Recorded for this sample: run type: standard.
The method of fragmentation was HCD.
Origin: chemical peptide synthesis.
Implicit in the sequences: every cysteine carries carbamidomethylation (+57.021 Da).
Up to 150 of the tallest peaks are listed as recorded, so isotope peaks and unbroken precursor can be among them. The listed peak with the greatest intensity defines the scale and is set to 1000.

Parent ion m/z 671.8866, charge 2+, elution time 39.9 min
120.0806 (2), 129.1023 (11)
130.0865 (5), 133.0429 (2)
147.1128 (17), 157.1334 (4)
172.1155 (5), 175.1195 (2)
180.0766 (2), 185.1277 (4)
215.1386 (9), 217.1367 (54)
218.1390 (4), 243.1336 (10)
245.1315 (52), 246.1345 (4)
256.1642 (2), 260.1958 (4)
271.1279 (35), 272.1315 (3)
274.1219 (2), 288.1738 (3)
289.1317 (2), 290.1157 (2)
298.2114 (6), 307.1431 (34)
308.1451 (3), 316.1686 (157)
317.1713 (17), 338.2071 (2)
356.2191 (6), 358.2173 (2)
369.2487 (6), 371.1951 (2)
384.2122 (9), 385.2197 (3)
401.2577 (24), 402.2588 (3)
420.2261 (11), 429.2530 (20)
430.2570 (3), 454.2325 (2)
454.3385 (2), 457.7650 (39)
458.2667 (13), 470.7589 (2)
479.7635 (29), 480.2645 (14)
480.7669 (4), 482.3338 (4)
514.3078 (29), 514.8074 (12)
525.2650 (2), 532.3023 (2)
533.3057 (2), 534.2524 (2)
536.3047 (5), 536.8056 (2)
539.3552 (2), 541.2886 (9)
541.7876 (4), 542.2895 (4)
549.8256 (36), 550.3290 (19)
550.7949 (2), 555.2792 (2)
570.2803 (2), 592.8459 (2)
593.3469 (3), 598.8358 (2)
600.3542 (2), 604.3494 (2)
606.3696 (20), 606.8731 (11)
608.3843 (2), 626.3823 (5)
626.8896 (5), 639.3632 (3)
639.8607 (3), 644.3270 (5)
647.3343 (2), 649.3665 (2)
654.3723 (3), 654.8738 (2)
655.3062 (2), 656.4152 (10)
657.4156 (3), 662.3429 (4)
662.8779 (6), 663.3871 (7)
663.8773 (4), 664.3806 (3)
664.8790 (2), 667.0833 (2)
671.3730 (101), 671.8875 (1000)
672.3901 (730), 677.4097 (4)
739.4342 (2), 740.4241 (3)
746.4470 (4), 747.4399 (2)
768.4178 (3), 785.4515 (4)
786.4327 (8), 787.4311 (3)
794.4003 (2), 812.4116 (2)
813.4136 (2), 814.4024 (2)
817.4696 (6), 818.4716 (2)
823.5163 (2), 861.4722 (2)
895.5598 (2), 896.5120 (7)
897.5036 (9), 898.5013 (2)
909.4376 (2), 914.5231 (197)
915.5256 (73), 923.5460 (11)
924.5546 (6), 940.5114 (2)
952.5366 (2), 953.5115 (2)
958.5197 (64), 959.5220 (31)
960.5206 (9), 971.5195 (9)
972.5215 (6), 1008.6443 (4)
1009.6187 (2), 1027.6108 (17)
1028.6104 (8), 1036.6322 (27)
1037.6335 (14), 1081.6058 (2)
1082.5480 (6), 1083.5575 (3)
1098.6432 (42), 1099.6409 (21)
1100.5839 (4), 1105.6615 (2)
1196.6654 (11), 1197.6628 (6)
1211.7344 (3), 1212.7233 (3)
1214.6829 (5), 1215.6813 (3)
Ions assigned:
147.1128	y1
307.1431	y2
420.2261	y3
533.3057	y4
604.3494	y5
817.4696	y7
914.5231	y8
457.7650	y8(2+)
1027.6108	y9
514.3078	y9(2+)
1098.6432	y10
549.8256	y10(2+)
1211.7344	y11
606.3696	y11(2+)
245.1315	b2
316.1686	b3
429.2530	b4
739.4342	b7
923.5460	b9
1036.6322	b10
1196.6654	b11
598.8358	b11(2+)
129.1023	y1-18
130.0865	y1-17
289.1317	y2-18
290.1157	y2-17
897.5036	y8-17
217.1367	a2
288.1738	a3
401.2577	a4
895.5598	a9
1008.6443	a10
662.8779	precursor-18(2+)
671.8875	precursor(2+)
157.1334	int. LA-28
185.1277	int. LA
274.1219	int. LC
298.2114	int. LAL
608.3843	int. PGRALL
133.0429	immonium C(cam)
218.1390	a2 iso1
246.1345	b2 iso1
308.1451	y2 iso1
317.1713	b3 iso1
402.2588	a4 iso1
430.2570	b4 iso1
458.2667	y8(2+) iso1
514.8074	y9(2+) iso1
550.3290	y10(2+) iso1
606.8731	y11(2+) iso1
672.3901	precursor(2+) iso1
818.4716	y7 iso1
898.5013	y8-17 iso1
915.5256	y8 iso1
924.5546	b9 iso1
1028.6104	y9 iso1
1037.6335	b10 iso1
1099.6409	y10 iso1
1197.6628	b11 iso1
Top hit: MLALPGRALLCK
Match confidence: 0.99
Alternative assignments: none found
Modifications: only the fixed ones | Theoretical neutral mass: 1341.7625 Da | Backbone bonds with an ion: 10 of 11 | Precursor neutral mass: 1341.759 Da | Order taken from the database: G6-R7